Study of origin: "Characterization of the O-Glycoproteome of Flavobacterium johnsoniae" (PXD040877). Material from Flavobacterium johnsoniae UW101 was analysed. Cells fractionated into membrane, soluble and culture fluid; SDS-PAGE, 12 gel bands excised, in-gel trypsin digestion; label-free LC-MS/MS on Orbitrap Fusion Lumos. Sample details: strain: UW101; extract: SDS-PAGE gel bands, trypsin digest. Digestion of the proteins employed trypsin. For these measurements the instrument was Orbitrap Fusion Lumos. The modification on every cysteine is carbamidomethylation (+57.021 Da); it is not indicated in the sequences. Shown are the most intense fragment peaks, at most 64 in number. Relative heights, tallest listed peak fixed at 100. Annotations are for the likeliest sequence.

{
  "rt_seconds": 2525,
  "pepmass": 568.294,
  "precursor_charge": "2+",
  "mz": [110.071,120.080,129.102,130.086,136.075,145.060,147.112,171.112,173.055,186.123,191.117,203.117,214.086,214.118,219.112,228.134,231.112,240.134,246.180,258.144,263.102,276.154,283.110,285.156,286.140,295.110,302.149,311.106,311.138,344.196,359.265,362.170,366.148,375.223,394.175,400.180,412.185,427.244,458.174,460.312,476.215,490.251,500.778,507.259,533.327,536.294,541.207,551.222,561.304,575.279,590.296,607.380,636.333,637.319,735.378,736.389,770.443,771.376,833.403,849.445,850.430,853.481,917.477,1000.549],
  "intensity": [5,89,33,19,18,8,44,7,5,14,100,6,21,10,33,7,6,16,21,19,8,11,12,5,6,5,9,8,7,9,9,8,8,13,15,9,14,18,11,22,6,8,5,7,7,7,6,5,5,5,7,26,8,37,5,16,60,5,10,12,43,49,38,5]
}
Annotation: 120.080 F immonium | 129.102 y1-H2O | 130.086 y1-NH3 | 136.075 Y immonium | 147.112 y1 | 191.117 a2 | 219.112 b2 | 246.180 y2 | 283.110 internal-M[Oxidation]Y-CO | 295.110 internal-FM[Oxidation] | 302.149 b3-CH4SO | 311.106 internal-M[Oxidation]Y | 311.138 internal-YF | 359.265 y3 | 366.148 b3 | 394.175 internal-YFT-H2O | 412.185 internal-YFT | 458.174 internal-FM[Oxidation]Y | 460.312 y4 | 536.294 precursor-CH4SO++ | 607.380 y5 | 770.443 y6 | 853.481 y7-CH4SO | 917.477 y7 | 1000.549 y8-CH4SO
Plausible peptides:
1) AFM[Oxidation]YFTLVK, probability 0.99
Modified residues: oxidation on M3
Chemical formula: C56H82N10O13S
Explained intensity: 62%
Bond coverage: 7 of 8
Organism: Flavobacterium johnsoniae
Stretches of unproven order: A1-F2